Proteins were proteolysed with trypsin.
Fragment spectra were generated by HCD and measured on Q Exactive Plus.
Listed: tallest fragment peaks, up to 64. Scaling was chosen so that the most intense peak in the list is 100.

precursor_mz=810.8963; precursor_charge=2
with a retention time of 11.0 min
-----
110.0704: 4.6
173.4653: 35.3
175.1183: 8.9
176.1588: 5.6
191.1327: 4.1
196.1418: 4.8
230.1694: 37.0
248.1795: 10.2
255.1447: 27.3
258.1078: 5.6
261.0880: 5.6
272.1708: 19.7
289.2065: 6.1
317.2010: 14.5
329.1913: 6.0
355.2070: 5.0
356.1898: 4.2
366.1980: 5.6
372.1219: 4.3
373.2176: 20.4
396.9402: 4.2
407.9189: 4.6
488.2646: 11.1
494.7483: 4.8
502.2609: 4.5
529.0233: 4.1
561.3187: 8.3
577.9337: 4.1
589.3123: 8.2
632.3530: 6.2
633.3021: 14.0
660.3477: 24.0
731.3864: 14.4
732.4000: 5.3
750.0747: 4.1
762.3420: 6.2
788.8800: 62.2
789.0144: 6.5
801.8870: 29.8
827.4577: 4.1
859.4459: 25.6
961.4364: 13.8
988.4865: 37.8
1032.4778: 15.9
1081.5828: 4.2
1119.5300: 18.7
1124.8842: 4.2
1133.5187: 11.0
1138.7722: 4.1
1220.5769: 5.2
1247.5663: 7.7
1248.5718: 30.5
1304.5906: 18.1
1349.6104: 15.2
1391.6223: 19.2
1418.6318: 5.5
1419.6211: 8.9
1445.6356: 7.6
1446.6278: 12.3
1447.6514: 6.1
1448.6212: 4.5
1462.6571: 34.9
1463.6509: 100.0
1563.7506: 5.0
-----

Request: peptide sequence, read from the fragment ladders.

The 2+ precursor ion, m/z 810.8963, has neutral mass 1619.778 Da.

With water plus a proton (19.018) as the starting point, the y ladder from the C-terminus reads:
y1 175.1183: +156.1005 = R
y2 272.1708: +97.0525 = P
y3 373.2176: +101.0468 = T
y4 502.2609: +129.0433 = E
y5 633.3021: +131.0412 = M
y6 762.3420: +129.0399 = E
y8 961.4364: +199.0944 = a gap consistent with A + Q
y9 1032.4778: +71.0414 = A
y10 1133.5187: +101.0409 = T
y11 1247.5663: +114.0476 = N
y12 1304.5906: +57.0243 = G
Whole peptide (MH+) minus the last y ion: 316.19 = S with the terminal +229.16

b fragments, read from the N-terminus, starting with one proton (1.007):
b1 317.2010: +316.1937 = S with the terminal +229.16
b3 488.2646: +171.0636 = a gap consistent with G + N
b4 589.3123: +101.0477 = T
b5 660.3477: +71.0354 = A
b6 731.3864: +71.0387 = A
b7 859.4459: +128.0595 = Q
b8 988.4865: +129.0406 = E
b9 1119.5300: +131.0435 = M
b10 1248.5718: +129.0418 = E
b11 1349.6104: +101.0386 = T
Last b ion to whole peptide (MH+, less water): 253.16 = a gap consistent with P + R

The peptide in the match is [+229.1629]-SGNTAAQEMETPR, at 1619.778 Da by calculation.

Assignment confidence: 0.99
Fragment ions: 988.4865 (b8), 230.1694 (cleaved tag), 1248.5718 (b10), 801.8870 (parent-H2O++), 255.1447 (y2-NH3), 859.4459 (b7), 660.3477 (b5), 373.2176 (y3), 272.1708 (y2), 1119.5300 (b9), 1304.5906 (y12), 1032.4778 (y9), 1349.6104 (b11), 317.2010 (b1), 731.3864 (b6), 633.3021 (y5), 961.4364 (y8), 488.2646 (b3), 1133.5187 (y10), 175.1183 (y1), 561.3187 (a4), 589.3123 (b4), 1247.5663 (y11), 632.3530 (a5), 762.3420 (y6), 289.2065 (a1), 258.1078 (int. QE), 261.0880 (int. EM), 1220.5769 (a10), 355.2070 (y3-H2O), 502.2609 (y4), 356.1898 (y3-NH3)